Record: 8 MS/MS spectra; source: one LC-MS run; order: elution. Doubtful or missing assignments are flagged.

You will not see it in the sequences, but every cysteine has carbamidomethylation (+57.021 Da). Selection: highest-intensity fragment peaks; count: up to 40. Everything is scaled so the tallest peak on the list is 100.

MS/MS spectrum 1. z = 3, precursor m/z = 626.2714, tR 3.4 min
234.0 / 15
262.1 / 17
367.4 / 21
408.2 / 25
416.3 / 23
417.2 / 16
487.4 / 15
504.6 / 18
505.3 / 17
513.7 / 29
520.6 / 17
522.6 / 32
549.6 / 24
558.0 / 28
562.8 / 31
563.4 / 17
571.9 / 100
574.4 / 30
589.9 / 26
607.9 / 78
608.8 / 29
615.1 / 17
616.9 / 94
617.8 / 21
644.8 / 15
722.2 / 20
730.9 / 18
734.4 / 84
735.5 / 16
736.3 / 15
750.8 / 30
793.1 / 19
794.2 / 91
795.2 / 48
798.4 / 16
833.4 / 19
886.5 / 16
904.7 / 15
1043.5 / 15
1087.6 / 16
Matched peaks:
y4: 416.3
y5: 487.4
y6: 574.4
y7: 734.4
y8: 833.4
y9: 904.7
y15++: 750.8
y16++: 794.2
b10: 1043.5
b10++: 522.6
b11++: 571.9
b14++: 730.9
b11-H2O++: 562.8
y2 or a2: 262.1
y14++ or b14-H2O++: 722.2
y7 M+1: 735.5
Candidate: CESGHKGDTAVCSAPGDK with an M+1 precursor (confident, 99%)
Explained intensity: 46%

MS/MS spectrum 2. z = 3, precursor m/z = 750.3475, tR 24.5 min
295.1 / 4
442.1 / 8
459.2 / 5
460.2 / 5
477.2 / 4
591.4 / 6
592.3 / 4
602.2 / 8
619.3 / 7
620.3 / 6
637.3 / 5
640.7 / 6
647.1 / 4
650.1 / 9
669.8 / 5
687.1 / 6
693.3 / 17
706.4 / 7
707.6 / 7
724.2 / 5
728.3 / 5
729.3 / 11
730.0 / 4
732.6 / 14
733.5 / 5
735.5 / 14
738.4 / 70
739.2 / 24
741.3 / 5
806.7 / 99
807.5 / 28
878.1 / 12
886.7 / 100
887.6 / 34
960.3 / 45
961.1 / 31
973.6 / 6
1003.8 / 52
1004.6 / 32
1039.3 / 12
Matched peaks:
y6: 619.3
y10: 973.6
y13++: 650.1
y16++: 806.7
y17++: 886.7
y18++: 960.3
y19++: 1003.8
y20++: 1039.3
y20+++: 693.3
b5: 477.2
b6: 637.3
y6-NH3: 602.2
b5-H2O: 459.2
b5-NH3: 460.2
Candidate: GNASFCPTDTSHPSLGSSAINK with an M+1 precursor (probable, 90%); GNASFCPTDTSHPSLGSSAIN[Deamidated]K (unlikely, 5%)
Either deamidation, or the instrument picked a heavier isotope.
Explained intensity: 51%

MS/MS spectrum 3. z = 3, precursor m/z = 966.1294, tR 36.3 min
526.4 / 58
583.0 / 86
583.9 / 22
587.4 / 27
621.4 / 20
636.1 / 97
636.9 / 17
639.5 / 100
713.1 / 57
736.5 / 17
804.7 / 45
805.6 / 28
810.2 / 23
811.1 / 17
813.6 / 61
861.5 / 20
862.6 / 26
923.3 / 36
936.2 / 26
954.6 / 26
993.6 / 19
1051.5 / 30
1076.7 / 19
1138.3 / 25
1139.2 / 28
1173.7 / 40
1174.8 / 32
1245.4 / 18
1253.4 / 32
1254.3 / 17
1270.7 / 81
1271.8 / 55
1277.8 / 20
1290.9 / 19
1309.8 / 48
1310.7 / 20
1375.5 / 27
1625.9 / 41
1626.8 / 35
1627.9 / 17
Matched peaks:
y5: 621.4
y6: 736.5
y9: 1076.7
y10: 1173.7
y10++: 587.4
y11: 1270.7
y11++: 636.1
y14++: 810.2
y16++: 923.3
b9: 1051.5
b9++: 526.4
b10++: 583.0
b11: 1277.8
b11++: 639.5
b12++: 713.1
b15++: 862.6
b20++: 1138.3
b22++: 1253.4
b24++: 1375.5
y10 M+1: 1174.8
y11 M+1: 1271.8
Candidate: CHREPNAADLLFSN[Deamidated]PPPKDDTEIMK (possible, 60%); CHREPNAADLLFSNPPPKDDTEIMK with an M+1 precursor (unlikely, 25%)
Either deamidation, or the instrument picked a heavier isotope.

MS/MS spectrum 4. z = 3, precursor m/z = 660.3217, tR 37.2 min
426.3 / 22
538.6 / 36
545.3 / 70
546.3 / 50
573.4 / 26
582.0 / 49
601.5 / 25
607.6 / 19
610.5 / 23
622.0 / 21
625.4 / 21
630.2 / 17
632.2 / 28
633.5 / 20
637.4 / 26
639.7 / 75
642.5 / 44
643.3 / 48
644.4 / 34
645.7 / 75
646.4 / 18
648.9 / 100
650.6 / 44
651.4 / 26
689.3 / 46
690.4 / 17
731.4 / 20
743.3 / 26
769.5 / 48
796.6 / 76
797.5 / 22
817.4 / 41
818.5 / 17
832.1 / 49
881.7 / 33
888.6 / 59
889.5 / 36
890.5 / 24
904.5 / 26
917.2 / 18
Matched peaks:
y5: 632.2
y6: 689.3
y8: 817.4
y9: 904.5
y11++: 545.3
b5: 630.2
b6: 743.3
b9++: 538.6
b10++: 582.0
b11++: 610.5
b12++: 645.7
b14++: 731.4
b16++: 881.7
b17++: 917.2
b11-H2O++: 601.5
y6 M+1: 690.4
y8 M+1: 818.5
Candidate: RPDNFIFGQSGAGNNWAK (confident, 99%)
Error: -0.6 ppm
Explained intensity: 38%

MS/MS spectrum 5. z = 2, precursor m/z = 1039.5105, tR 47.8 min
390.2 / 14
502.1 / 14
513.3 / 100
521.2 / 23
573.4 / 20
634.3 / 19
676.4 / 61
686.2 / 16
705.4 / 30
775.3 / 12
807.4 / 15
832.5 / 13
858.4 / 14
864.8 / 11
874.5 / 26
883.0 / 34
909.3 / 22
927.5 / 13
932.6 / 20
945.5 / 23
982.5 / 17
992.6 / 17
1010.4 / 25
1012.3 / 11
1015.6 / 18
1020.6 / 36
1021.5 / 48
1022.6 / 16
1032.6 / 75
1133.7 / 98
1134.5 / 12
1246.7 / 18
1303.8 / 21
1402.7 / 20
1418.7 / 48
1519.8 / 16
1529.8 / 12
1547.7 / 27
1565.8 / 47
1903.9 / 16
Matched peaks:
y5: 513.3
y6: 676.4
y7: 807.4
y9: 1032.6
y10: 1133.7
y11: 1246.7
y12: 1303.8
y13: 1418.7
y14: 1519.8
y17++: 883.0
y18++: 932.6
b8: 775.3
b10: 945.5
b14: 1402.7
b15: 1565.8
b19: 1903.9
y9-NH3: 1015.6
b10-H2O: 927.5
b15-H2O: 1547.7
b9 or y16++: 832.5
y10 M+1: 1134.5
Candidate: DVVTGSTN[Deamidated]GLTPQMYPAAVR (confident, 99%)
Error: -4.1 ppm
Explained intensity: 64%

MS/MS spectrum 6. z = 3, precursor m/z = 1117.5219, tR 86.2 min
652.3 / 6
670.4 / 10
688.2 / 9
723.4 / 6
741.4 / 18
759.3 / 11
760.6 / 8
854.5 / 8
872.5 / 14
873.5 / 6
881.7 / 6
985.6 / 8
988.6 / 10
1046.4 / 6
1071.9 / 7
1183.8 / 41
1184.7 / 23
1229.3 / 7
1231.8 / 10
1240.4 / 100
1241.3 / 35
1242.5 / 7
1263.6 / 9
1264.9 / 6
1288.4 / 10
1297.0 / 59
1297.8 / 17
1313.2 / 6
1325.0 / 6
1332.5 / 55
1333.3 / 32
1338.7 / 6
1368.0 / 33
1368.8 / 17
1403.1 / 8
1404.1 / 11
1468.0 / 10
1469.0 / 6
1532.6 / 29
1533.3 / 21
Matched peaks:
y5: 652.3
y6: 723.4
y9: 988.6
y11: 1263.6
y15++: 881.7
y20++: 1183.8
y21++: 1240.4
y22++: 1297.0
y23++: 1332.5
y24++: 1368.0
y25++: 1403.1
y26++: 1468.0
y27++: 1532.6
b6: 688.2
b7: 759.3
b8: 872.5
b9: 985.6
b6-H2O: 670.4
b7-H2O: 741.4
b8-H2O: 854.5
b8 M+1: 873.5
Candidate: TWEEAAAILDCTVEELQQCN[Deamidated]GHAALTYQK (likely, 80%)

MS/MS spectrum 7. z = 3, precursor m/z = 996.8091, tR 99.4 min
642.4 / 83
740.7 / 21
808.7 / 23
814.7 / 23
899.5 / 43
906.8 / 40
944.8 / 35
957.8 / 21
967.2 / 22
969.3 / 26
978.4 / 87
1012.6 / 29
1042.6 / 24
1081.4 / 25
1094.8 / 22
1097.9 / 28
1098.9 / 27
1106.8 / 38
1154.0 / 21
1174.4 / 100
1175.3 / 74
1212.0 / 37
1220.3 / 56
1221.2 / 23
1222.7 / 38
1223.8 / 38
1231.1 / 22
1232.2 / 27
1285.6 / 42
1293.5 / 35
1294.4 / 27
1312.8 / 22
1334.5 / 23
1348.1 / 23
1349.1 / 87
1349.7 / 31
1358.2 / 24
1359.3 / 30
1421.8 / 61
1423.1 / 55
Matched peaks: -
Candidate: no confident match

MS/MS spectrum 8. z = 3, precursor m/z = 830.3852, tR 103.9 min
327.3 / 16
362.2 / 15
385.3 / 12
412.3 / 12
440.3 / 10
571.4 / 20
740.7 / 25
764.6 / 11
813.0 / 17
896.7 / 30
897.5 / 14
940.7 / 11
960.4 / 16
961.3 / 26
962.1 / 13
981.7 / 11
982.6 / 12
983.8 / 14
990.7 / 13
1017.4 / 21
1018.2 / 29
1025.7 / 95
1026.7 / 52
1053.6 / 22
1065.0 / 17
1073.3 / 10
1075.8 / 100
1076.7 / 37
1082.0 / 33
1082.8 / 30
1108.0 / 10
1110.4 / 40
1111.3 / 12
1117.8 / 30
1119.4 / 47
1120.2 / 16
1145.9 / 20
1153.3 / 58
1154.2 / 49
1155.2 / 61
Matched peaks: -
Candidate: none found

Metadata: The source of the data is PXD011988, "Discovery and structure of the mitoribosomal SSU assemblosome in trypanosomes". The sample was obtained from Trypanosoma brucei brucei TREU927. Affinity-purified small subunit assembly intermediate of the Trypanosoma brucei mitochondrial ribosome was analysed by LC-MS/MS to inventory mitoribosomal proteins and maturation factors. The inventory supported a cryo-EM structure. No comparison groups are designed. Recorded for this sample: strain: TREU927; material: affinity-purified mitoribosomal small subunit assembly intermediate. Enzyme used for proteolysis: trypsin. Instrument of acquisition: LTQ Orbitrap Elite. The fragment scans are low resolution (about ±0.5 m/z).